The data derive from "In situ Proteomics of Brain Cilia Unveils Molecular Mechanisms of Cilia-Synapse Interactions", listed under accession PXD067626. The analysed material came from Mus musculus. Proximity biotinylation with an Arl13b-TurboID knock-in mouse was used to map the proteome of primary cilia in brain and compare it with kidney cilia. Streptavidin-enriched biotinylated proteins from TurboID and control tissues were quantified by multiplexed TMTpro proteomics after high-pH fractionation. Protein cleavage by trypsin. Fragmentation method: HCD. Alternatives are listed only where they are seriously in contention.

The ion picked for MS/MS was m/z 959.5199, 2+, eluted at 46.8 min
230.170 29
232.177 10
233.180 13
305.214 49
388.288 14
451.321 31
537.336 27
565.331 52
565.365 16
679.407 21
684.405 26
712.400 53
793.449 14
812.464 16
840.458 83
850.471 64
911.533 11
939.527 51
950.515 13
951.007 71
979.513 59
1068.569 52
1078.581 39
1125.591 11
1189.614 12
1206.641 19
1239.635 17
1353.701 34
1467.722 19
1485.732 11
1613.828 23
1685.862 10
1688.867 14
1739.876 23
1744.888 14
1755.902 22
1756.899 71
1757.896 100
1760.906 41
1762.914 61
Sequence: [TMTpro]-PYFQVEGNNNK[TMTpro] - confident
Modifications: a TMTpro tag on the N-terminus and a TMTpro tag on K11; Calculated monoisotopic mass: 1917.0242 Da; Precursor error: +0.6 ppm; Explained intensity: 63%; Bond coverage: 9 of 10; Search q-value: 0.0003; Measured neutral mass: 1917.025 Da
Fragment assignments: 305.214 = cleaved tag, 451.321 = y1, 537.336 = a2, 565.331 = b2, 565.365 = y2, 679.407 = y3, 684.405 = a3, 712.400 = b3, 793.449 = y4, 812.464 = a4, 840.458 = b4, 850.471 = y5, 911.533 = a5, 939.527 = b5, 950.515 = prec-18(2+), 951.007 = prec-17(2+), 979.513 = y6, 1068.569 = b6, 1078.581 = y7, 1125.591 = b7, 1189.614 = y8-17, 1206.641 = y8, 1239.635 = b8, 1467.722 = b10